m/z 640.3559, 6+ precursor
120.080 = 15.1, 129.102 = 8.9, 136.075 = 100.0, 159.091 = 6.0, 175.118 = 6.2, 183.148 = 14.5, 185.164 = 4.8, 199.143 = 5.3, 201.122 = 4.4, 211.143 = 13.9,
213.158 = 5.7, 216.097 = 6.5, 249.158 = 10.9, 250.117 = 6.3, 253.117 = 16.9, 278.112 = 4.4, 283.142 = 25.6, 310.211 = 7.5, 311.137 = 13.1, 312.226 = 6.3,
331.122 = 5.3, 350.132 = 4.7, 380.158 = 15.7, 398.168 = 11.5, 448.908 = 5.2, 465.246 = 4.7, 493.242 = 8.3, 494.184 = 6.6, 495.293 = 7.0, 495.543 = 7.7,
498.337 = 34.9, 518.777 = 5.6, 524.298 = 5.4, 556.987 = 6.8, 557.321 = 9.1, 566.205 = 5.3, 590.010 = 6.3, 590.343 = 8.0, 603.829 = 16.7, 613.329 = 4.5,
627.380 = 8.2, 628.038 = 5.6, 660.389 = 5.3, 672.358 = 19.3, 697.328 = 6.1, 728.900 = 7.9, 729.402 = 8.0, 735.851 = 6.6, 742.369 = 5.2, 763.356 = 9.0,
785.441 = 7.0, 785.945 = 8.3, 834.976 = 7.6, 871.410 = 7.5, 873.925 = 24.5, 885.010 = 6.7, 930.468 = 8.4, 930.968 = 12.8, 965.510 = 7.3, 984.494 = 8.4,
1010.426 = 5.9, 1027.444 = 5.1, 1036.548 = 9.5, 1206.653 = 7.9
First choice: YLKDNELEELREVDLPLVVILHGLAGGSHEPIIR
Reliability: 0.90
Modifications: none
Monoisotopic mass: 3836.0836 Da
Error: +2.1 ppm
Backbone bonds with an ion: 14 of 33
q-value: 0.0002
Fragment assignments:
ion	m/z
imm Y	136.08
y4	498.34
b14^2	873.93
y13^2	672.36
y12^2	603.83
LP-CO internal	183.15
LP internal	211.14
b15^2 13C	930.97
a2	249.16
y10	1036.55
y16^3 13C	557.32
b6	763.36
b15^2	930.47
y15^2 13C	785.95
y5	627.38
y14^2 13C	729.40
y17^3 13C	590.34
y12	1206.65
y14^2	728.90
y16^2	834.98
PLV internal	310.21
y9	965.51
y15^2	785.44
y16^3	556.99
y17^3	590.01
LVV internal	312.23
y1	175.12
LV internal	213.16
y10^2	518.78
VV internal	199.14
LV-CO internal	185.16

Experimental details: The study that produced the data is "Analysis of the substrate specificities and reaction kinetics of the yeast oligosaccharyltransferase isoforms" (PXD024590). This sample is of Saccharomyces cerevisiae origin. Experimental condition: strain: BY4742 derivative; material: purified oligosaccharyltransferase complex; genotype: OST3 complex only (ost6 deletion, OST3 overexpression, OST4-1D4 tag); extract: tryptic peptides, EndoH deglycosylated. Proteins were proteolysed with trypsin. Spectra were acquired by HCD fragmentation; the instrument was Q Exactive.